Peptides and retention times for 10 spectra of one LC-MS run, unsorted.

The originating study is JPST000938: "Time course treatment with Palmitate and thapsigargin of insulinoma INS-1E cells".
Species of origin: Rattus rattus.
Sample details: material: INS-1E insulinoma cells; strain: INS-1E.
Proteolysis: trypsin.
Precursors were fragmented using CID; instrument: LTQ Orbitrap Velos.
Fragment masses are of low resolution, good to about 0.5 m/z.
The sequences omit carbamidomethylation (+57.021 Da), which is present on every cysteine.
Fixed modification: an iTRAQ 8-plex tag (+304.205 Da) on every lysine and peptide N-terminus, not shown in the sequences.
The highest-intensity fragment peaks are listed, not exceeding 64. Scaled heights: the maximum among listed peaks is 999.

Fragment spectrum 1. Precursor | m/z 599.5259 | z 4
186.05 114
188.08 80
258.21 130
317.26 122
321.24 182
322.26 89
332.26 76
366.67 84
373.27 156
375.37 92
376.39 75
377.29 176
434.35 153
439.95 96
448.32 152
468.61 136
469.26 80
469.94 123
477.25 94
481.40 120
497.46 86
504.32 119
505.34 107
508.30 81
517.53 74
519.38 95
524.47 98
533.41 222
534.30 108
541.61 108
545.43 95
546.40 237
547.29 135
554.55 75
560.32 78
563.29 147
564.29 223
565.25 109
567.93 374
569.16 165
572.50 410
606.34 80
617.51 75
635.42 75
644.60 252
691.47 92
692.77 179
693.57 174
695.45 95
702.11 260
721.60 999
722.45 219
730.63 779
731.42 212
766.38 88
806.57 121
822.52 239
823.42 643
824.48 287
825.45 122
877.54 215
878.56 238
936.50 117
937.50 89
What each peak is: y11^2+ = 572.50, y13^2+ = 644.60, y14^2+ = 702.11, y15^2+ = 730.63, b1 = 434.35, b3 = 606.34, b4 = 766.38, b5 = 823.42, b6 = 936.50, y13-H2O^2+ = 635.42, y15-H2O^2+ = 721.60, b5 isotope = 824.48, b6 isotope = 937.50
Possible peptides: {"EGDCGLGDSGPPGTSGRDNSR": 0.99}
Retention time: 14.5 min

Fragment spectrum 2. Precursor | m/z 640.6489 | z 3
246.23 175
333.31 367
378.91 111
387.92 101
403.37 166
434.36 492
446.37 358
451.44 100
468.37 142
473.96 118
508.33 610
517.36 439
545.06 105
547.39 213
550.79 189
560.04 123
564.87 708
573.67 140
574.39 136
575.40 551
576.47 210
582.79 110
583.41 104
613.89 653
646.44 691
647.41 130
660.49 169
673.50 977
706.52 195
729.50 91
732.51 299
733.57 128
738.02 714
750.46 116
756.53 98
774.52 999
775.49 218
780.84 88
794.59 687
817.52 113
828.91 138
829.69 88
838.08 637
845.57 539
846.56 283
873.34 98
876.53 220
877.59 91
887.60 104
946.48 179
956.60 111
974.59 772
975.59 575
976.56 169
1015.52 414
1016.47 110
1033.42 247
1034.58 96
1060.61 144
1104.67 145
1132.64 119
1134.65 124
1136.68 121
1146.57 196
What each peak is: y2 = 246.23, y3 = 333.31, y4 = 446.37, y5 = 575.40, y6 = 646.44, y7 = 774.52, y7^2+ = 387.92, y8 = 887.60, y9 = 974.59, b1 = 468.37, b2 = 583.41, b4 = 817.52, b5 = 946.48, b6 = 1033.42, b7 = 1146.57, b9^2+ = 673.50, b10^2+ = 738.02, b11^2+ = 794.59, b12^2+ = 838.08, y7-H2O^2+ = 378.91, y9-H2O = 956.60, b6-H2O = 1015.52, b7-H2O^2+ = 564.87, y5 isotope = 576.47, y6 isotope = 647.41, y7 isotope = 775.49, y9 isotope = 975.59, b6-H2O isotope = 1016.47, b6 isotope = 1034.58
Possible peptides: {"YDSM(ox)ESIQAELSAR": 0.99}
Retention time: 57.4 min

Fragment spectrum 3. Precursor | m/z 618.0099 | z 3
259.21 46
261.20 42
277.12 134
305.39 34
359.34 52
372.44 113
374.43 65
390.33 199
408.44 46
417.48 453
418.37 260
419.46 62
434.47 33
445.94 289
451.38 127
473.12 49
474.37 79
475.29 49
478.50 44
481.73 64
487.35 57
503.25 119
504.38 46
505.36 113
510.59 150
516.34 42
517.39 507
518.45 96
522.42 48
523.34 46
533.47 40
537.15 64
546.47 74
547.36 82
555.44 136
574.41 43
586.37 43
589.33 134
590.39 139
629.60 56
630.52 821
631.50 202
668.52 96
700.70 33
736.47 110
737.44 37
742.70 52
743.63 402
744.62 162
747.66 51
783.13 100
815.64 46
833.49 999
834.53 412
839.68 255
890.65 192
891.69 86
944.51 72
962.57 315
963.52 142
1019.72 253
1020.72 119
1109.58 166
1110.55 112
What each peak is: y3 = 359.34, y4 = 474.37, y5 = 589.33, y6 = 736.47, y7 = 833.49, y7^2+ = 417.48, y8 = 962.57, y8^2+ = 481.73, y9 = 1109.58, y9^2+ = 555.44, y11^2+ = 668.52, b2 = 517.39, b3 = 630.52, b4 = 743.63, b4^2+ = 372.44, b5 = 890.65, b6 = 1019.72, b6^2+ = 510.59, b10^2+ = 747.66, b11^2+ = 783.13, b12^2+ = 839.68, y8-H2O = 944.51, a1 = 390.33, b2 isotope = 518.45, b3 isotope = 631.50, y6 isotope = 737.44, b4 isotope = 744.62, y7 isotope = 834.53, b5 isotope = 891.69, y8 isotope = 963.52, b6 isotope = 1020.72, y9 isotope = 1110.55
Possible peptides: {"LVILM(ox)EPFDDALR": 0.99}
Retention time: 84.0 min

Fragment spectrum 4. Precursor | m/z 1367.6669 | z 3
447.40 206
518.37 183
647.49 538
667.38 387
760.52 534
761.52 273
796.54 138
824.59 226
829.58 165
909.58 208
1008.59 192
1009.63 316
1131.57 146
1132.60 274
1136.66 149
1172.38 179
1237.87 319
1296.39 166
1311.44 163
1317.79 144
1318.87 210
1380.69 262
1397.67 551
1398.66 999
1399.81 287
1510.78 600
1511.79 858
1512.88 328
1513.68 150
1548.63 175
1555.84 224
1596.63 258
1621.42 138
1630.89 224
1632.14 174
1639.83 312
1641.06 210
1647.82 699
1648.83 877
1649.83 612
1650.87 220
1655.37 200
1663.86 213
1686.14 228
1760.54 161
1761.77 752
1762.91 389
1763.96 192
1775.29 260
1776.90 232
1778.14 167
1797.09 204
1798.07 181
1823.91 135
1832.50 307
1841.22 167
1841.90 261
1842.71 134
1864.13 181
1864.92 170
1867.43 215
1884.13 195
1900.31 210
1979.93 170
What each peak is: y5 = 667.38, y6 = 796.54, y7 = 909.58, y8 = 1008.59, y9 = 1136.66, y11 = 1397.67, y12 = 1510.78, y13 = 1647.82, y13^2+ = 824.59, y18^2+ = 1131.57, y21^2+ = 1317.79, b2 = 447.40, b3 = 518.37, b4 = 647.49, b5 = 760.52, b11 = 1380.69, b21^2+ = 1296.39, y13-NH3 = 1630.89, b6-H2O = 829.58, b26^2+ or b13 = 1596.63, b5 isotope = 761.52, y13 isotope = 1648.83
Possible peptides: {"AAAEISM(ox)GTEVSEEDICNILHLCTQVIEISEYR": 0.99}
Retention time: 93.9 min

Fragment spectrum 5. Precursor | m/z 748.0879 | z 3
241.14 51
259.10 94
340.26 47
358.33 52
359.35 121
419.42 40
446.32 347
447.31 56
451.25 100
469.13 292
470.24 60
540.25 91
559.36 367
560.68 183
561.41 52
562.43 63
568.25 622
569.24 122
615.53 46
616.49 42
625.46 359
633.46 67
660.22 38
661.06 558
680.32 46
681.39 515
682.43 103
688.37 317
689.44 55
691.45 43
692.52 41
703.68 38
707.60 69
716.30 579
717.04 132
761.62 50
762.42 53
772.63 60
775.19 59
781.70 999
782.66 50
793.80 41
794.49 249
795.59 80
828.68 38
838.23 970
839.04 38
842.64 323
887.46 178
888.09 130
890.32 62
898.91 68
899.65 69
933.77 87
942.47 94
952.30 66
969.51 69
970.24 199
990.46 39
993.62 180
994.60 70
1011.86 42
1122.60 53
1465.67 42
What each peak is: y1 = 451.25, y6 = 993.62, y7 = 1122.60, y14^2+ = 933.77, b8^2+ = 560.68, b9^2+ = 625.46, b11 = 1465.67, y9-H2O^2+ = 681.39, b14-H2O^2+ = 887.46, b13-H2O^2+ or y12-H2O^2+ = 838.23, y6 isotope = 994.60
Possible peptides: {"ASSLSLEQESERAVK": 0.95}
Retention time: 93.4 min

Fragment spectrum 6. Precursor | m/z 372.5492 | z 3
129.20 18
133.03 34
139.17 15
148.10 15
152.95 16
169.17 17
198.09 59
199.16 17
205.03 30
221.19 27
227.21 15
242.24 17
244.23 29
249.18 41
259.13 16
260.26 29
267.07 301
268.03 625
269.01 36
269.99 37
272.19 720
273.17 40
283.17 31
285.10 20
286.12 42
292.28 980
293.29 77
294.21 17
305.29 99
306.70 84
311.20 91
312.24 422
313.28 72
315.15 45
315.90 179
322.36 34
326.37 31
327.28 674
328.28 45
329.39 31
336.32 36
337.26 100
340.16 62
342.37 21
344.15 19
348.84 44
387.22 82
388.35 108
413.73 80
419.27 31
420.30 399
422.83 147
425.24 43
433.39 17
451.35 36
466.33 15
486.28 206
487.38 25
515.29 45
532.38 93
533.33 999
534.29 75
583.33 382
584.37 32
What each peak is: y2 = 272.19, y3 = 387.22, y4 = 486.28, y5 = 583.33, y5^2+ = 292.28, y6^2+ = 348.84, b1 = 420.30, b2 = 533.33, b3^2+ = 315.90, b5^2+ = 422.83, b2-H2O = 515.29, y4 isotope = 487.38, b2 isotope = 534.29, y5 isotope = 584.37
Possible peptides: {"DLPVDPR": 0.98}
Retention time: 39.3 min

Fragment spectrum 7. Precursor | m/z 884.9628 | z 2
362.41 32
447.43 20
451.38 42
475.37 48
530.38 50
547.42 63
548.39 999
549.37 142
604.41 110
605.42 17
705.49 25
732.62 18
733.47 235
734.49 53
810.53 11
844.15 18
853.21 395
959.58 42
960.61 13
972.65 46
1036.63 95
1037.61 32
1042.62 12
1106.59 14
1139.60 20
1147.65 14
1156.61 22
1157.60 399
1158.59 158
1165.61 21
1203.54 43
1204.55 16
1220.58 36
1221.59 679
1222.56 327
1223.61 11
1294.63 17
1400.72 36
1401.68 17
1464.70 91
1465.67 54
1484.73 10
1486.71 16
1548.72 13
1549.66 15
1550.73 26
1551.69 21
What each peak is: y1 = 451.38, y2 = 548.39, y4 = 810.53, y6 = 1036.63, y7 = 1165.61, b1 = 362.41, b2 = 475.37, b3 = 604.41, b4 = 733.47, b6 = 959.58, b7 = 1106.59, b8 = 1221.59, y2-H2O = 530.38, y7-H2O = 1147.65, b8-H2O = 1203.54, a4 = 705.49, y2 isotope = 549.37, b3 isotope = 605.42, b4 isotope = 734.49, b6 isotope = 960.61, y6 isotope = 1037.61, b8 isotope = 1222.56
Possible peptides: {"GLEEPEM(ox)DPK": 0.99}
Retention time: 33.0 min

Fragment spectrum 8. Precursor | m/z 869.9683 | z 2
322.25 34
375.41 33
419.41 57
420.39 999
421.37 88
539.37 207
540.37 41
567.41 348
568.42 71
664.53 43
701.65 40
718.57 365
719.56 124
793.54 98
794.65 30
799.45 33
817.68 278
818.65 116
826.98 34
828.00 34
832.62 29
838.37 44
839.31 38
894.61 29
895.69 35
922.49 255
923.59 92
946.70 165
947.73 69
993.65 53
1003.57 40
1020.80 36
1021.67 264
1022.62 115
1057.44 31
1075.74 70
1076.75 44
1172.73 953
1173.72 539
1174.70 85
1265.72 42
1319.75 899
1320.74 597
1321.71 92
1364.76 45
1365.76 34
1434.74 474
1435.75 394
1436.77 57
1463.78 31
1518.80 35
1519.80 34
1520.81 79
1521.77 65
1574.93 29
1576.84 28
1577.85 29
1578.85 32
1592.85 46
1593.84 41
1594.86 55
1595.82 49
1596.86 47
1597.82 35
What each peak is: y3 = 375.41, y6 = 718.57, y7 = 817.68, y8 = 946.70, y9 = 1075.74, y10 = 1172.73, y11 = 1319.75, b1 = 420.39, b2 = 567.41, b3 = 664.53, b4 = 793.54, b5 = 922.49, b6 = 1021.67, b8 = 1265.72, b9 = 1364.76, b10 = 1463.78, b6-H2O = 1003.57, a2 = 539.37, a5 = 894.61, a6 = 993.65, b1 isotope = 421.37, b2 isotope = 568.42, y6 isotope = 719.56, b4 isotope = 794.65, y7 isotope = 818.65, b5 isotope = 923.59, y8 isotope = 947.73, b6 isotope = 1022.62, y9 isotope = 1076.75, y10 isotope = 1173.72, y11 isotope = 1320.74, b9 isotope = 1365.76
Possible peptides: {"DFPEEVPFVVTR": 0.99}
Retention time: 72.0 min

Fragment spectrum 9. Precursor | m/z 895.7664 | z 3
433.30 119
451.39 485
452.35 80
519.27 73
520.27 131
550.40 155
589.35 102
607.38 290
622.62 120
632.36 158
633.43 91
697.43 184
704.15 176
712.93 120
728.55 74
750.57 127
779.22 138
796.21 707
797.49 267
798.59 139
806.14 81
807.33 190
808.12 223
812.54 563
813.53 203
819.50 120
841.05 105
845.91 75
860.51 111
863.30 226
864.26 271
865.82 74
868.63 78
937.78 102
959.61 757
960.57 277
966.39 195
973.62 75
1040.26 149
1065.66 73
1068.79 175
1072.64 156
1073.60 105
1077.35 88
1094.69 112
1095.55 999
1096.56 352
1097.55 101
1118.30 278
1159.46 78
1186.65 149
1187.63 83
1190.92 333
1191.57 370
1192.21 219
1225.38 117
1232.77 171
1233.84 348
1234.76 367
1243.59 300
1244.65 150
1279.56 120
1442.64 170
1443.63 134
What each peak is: y1 = 451.39, y2 = 550.40, y3 = 697.43, y4 = 812.54, y5 = 959.61, y6 = 1072.64, y8 = 1186.65, y9 = 1243.59, y9^2+ = 622.62, y10^2+ = 704.15, y12^2+ = 796.21, y13^2+ = 860.51, y16^2+ = 1040.26, b2 = 433.30, b3 = 520.27, b4 = 607.38, b6 = 819.50, b7 = 966.39, b8 = 1095.55, b10 = 1279.56, b11 = 1442.64, b12^2+ = 750.57, b13^2+ = 779.22, b14^2+ = 807.33, b15^2+ = 864.26, b16^2+ = 937.78, b18^2+ = 1068.79, b4-H2O = 589.35, b19^2+ or y18-H2O^2+ = 1118.30, y1 isotope = 452.35, y4 isotope = 813.53, y5 isotope = 960.57, y6 isotope = 1073.60, b8 isotope = 1096.56, y8 isotope = 1187.63, y9 isotope = 1244.65, b11 isotope = 1443.63
Possible peptides: {"GASSPDM(ox)EPSYGGGLFDM(ox)VK": 0.99}
Retention time: 63.5 min

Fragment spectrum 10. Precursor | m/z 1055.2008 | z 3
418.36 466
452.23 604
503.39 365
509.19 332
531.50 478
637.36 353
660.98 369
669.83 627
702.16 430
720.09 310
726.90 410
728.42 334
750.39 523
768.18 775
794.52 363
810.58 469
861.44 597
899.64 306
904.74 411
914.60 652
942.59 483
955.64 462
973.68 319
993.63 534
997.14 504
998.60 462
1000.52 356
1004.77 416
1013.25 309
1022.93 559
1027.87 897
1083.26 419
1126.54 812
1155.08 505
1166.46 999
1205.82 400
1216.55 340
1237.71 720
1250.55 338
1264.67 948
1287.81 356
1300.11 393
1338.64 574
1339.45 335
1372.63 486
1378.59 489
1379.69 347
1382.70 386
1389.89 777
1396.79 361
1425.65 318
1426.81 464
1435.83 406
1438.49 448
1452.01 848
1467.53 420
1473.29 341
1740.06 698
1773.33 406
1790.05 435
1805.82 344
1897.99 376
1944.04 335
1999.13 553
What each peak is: y5 = 637.36, y6 = 750.39, y9 = 1166.46, y10 = 1237.71, y12 = 1425.65, y22^2+ = 1216.55, b1 = 418.36, b2 = 531.50, b6 = 861.44, b23^2+ = 1378.59, b24^2+ = 1452.01, a2 = 503.39, y11 or b10 = 1338.64
Possible peptides: {"LISDAGYQGEITSVSTACQQLEVFSR": 0.99}
Retention time: 79.9 min